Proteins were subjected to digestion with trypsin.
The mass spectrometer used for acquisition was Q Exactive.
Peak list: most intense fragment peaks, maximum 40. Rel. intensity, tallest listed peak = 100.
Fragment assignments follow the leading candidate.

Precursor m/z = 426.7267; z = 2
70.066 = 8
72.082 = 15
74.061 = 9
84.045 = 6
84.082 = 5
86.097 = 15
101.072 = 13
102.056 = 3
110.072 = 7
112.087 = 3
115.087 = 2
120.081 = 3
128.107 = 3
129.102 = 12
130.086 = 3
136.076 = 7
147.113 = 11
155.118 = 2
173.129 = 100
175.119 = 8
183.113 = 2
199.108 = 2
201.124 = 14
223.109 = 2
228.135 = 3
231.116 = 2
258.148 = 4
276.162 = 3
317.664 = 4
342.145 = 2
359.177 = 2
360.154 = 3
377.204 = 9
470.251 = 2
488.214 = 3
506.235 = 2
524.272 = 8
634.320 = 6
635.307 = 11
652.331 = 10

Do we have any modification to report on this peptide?
Nope.

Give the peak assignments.
147.113 [y1+], 377.204 [y3+], 524.272 [y4+], 652.331 [y5+], 201.124 [b2+], 129.102 [y1-H2O+], 130.086 [y1-NH3+], 258.148 [y2-H2O+], 634.320 [y5-H2O+], 635.307 [y5-NH3+], 317.664 [y5-H2O++], 183.113 [b2-H2O+], 74.061 [a1+], 173.129 [a2+], 228.135 [internal VQ], 72.082 [immonium V], 84.045 [immonium E-H2O], 84.082 [immonium K-NH3], 101.072 [immonium Q], 102.056 [immonium E], 120.081 [immonium F]

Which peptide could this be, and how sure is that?
  TVQFTEK (99%)